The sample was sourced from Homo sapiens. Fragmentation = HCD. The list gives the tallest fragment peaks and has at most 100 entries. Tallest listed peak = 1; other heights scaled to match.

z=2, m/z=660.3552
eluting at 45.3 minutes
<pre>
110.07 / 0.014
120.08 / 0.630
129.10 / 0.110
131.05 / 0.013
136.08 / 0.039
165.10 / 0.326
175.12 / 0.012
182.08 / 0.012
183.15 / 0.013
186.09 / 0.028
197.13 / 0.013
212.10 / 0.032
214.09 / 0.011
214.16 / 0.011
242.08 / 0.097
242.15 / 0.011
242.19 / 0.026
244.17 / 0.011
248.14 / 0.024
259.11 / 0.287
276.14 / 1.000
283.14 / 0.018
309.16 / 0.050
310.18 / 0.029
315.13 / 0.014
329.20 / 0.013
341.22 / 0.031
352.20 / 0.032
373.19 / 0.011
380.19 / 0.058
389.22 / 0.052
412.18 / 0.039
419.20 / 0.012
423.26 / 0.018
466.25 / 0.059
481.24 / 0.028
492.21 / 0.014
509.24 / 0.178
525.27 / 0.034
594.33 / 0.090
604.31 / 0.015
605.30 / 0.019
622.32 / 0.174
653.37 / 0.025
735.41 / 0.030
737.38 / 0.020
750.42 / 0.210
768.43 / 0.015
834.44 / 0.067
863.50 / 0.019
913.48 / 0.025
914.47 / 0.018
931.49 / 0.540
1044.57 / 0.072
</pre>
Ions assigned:
| m/z | ion |
|---|---|
| 120.08 | imm F |
| 136.08 | imm Y |
| 182.08 | y1 |
| 212.10 | int PN |
| 214.16 | int QI-CO |
| 242.15 | int QI |
| 242.19 | int LK |
| 248.14 | a2 |
| 259.11 | b2-NH3 |
| 276.14 | b2 |
| 283.14 | int PNA |
| 309.16 | int PPN |
| 310.18 | y2 |
| 315.13 | int NAE |
| 380.19 | int PPNA |
| 389.22 | b3 |
| 412.18 | int PNAE |
| 423.26 | y3 |
| 466.25 | y8++ |
| 509.24 | int PPNAE |
| 525.27 | int PNAEL |
| 622.32 | int PPNAEL |
| 653.37 | int PNAELK |
| 737.38 | y6 |
| 834.44 | y7 |
| 913.48 | y8-H2O |
| 914.47 | y8-NH3 |
| 931.49 | y8 |
| 1044.57 | y9 |
Candidate peptides: {"FQIPPNAELKY": "99%"}
Modifications: none
Mass error: +2.8 ppm
Protein's organism: Homo sapiens
Precursor neutral mass: 1318.696 Da